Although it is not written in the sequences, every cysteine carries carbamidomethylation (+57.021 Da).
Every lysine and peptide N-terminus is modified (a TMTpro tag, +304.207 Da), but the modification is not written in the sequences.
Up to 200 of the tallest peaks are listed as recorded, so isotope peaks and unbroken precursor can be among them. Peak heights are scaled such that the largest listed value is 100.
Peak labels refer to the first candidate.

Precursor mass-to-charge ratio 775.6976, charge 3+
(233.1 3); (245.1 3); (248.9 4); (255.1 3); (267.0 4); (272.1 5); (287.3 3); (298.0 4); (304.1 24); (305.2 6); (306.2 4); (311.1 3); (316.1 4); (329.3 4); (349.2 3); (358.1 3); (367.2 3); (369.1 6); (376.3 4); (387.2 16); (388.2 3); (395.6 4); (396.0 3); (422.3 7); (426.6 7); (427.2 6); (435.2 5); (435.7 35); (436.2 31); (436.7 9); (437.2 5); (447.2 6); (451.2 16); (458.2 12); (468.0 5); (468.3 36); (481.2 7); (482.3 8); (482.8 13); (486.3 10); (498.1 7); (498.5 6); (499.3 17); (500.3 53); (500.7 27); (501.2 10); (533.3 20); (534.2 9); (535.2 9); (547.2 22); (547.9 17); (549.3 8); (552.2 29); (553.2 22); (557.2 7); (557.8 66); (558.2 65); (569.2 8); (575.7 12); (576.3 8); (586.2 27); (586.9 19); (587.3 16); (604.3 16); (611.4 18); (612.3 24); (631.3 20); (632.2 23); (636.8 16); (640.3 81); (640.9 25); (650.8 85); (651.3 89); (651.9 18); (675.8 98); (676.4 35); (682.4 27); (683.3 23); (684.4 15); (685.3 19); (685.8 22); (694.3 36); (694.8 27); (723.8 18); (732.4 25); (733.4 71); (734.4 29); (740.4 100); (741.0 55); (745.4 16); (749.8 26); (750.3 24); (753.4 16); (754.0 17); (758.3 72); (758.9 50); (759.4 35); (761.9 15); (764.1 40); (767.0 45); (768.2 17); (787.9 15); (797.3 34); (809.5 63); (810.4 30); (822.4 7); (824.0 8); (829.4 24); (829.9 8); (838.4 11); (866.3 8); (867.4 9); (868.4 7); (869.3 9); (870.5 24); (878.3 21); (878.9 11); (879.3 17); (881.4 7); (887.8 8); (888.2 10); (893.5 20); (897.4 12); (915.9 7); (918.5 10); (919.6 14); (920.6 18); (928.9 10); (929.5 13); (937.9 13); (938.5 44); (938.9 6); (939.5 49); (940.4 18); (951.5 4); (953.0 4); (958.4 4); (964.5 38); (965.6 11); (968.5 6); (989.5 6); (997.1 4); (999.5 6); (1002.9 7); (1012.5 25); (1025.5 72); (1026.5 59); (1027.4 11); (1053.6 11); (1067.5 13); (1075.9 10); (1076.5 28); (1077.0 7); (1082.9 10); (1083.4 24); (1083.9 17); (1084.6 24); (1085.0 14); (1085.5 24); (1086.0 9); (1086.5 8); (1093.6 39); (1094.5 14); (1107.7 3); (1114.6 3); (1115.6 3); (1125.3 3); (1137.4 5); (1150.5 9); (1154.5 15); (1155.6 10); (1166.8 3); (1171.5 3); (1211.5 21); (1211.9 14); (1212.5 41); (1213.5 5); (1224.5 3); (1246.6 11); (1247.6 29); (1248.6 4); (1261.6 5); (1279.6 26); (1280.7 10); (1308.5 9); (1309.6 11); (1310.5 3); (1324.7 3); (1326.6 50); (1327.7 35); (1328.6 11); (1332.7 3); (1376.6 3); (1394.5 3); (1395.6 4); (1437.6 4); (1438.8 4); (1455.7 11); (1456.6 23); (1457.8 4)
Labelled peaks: 304.1: y2 +ER; 451.2: y3 +F; 651.3: y5 +VT; 809.5: y7 +GT; 938.5: y8 +E; 1025.5: y9 +S; 1154.5: y10 +E; 1211.5: y11 +G; 1326.6: y12 +D; 1455.7: y13 +E; 797.3: y14(2+) +H; 533.3: b2 +VE; 604.3: b3 +A; 733.4: b4 +E; 870.5: b5 +H; 435.7: b5(2+); 999.5: b6 +E; 500.3: b6(2+); 1114.6: b7 +D; 557.8: b7(2+); 1171.5: b8 +G; 650.8: b9(2+) +E; 694.3: b10(2+) +S; 758.9: b11(2+) +E; 937.9: b15(2+); 535.2: y4-NH3; 1437.6: y13-H2O; 376.3: a1; 534.2: b2 M+1; 810.4: y7 M+1; 1026.5: y9 M+1; 1115.6: b7 M+1; 1155.6: y10 M+1; 1327.7: y12 M+1; 1438.8: y13-H2O M+1
Top hit: VEAEHEDGESEGTVTFER
Match confidence: 99%
Error: -0.8 ppm; Explained intensity: 29%; Bonds covered: 13 of 17; Taxon: Streptomyces formicae; Precursor neutral mass: 2324.071 Da; Residues whose order the peaks leave open: V1-E2, G12-T13, V14-T15, E17-R18

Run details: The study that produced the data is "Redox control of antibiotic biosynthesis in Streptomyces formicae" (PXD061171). Sample source (organism): Streptomyces formicae. Experimental condition: material: whole-cell biomass; medium: SFM agar; time: 5 days growth. The protein sample was treated with trypsin for digestion. Data were collected with CID fragmentation on Orbitrap Eclipse. Fragment m/z values are accurate only to about 0.5.